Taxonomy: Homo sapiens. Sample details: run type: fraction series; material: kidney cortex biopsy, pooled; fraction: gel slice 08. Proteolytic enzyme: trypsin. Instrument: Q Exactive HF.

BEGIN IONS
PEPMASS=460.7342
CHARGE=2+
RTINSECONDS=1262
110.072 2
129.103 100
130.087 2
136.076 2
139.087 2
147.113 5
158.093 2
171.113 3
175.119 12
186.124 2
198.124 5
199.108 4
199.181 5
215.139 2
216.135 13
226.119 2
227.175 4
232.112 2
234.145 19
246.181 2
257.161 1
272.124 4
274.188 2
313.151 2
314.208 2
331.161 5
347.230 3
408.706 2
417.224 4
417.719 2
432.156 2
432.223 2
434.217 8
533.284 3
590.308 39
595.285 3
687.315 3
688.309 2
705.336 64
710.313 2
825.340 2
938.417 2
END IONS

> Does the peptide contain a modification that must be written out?
Yes. Reportable: carbamidomethylation on C6.

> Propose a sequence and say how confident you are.
#1 SKDGVC[Carbamidomethyl]VR (99%)

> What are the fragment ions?
y1 (175.119); y2 (274.188); y3 (434.217); y4 (533.284); y5 (590.308); y6 (705.336); b2 (216.135); b3 (331.161); y1-NH3 (158.093); y2-NH3 (257.161); y6-NH3 (688.309); y7-NH3++ (408.706); b2-H2O (198.124); b2-NH3 (199.108); b3-H2O (313.151); int(DGV) (272.124); int(DGVC[Carbamidomethyl]) (432.156)

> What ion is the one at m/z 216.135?
The ion at m/z 216.135 is b2, corresponding to the first 2 residues (SK), charge 1+.

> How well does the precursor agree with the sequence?
The computed m/z is 460.7346; the error is therefore -0.8 ppm.

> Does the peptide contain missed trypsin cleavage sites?
Number missed: 1, directly after K2.